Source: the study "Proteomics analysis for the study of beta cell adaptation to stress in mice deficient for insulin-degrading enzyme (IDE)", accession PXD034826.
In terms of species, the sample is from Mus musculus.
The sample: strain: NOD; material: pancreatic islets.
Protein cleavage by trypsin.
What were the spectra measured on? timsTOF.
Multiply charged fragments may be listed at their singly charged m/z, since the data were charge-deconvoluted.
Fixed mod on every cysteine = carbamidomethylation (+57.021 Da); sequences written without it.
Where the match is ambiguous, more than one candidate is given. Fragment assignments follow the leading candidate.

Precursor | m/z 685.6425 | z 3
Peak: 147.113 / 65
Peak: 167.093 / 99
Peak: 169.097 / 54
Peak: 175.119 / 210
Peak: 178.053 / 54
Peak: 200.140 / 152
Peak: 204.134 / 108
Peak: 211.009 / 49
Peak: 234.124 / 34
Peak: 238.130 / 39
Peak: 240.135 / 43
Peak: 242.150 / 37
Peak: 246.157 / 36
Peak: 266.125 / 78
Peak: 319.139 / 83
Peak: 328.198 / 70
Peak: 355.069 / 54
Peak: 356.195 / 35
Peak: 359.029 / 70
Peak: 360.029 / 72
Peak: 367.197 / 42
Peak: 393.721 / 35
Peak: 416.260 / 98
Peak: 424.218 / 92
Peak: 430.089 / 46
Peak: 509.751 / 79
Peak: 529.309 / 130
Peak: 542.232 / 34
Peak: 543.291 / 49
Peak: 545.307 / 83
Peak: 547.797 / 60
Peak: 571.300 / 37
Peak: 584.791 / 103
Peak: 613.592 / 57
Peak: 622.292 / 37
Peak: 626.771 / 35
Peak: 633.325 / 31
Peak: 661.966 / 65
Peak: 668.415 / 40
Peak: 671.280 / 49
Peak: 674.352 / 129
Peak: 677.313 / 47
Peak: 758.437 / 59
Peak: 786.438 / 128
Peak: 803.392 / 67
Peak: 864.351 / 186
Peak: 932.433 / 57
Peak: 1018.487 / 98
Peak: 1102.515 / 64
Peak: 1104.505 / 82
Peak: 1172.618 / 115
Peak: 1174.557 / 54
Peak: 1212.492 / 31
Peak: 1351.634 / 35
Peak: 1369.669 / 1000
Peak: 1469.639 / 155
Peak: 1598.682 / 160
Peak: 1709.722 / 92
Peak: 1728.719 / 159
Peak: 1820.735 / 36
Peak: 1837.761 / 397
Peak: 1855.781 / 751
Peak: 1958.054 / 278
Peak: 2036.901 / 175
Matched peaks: 175.119 = y(1), 200.140 = b(2), 242.150 = AVA internal, 246.157 = y(2), 328.198 = b(3), 416.260 = y(4), 542.232 = y(9)(2+), 545.307 = y(5), 626.771 = b(10)(2+), 661.966 = y(16)(3+), 671.280 = y(11)(2+), 674.352 = y(6), 803.392 = y(7), 932.433 = y(8), 1212.492 = y(10), 1469.639 = y(12), 1598.682 = y(13), 1709.722 = y(14)-H2O, 1837.761 = y(15)-H2O, 1855.781 = y(15)
Candidate peptides:
#1 AKQEEKEEEEEEEAVAR and a sodium ion in place of a proton (+21.982 Da), position not fixed by the fragments: 0.90
From protein: Chromogranin-A (Chga, P26339) | Position in protein: 233-249 | Observed mass: 2053.906 Da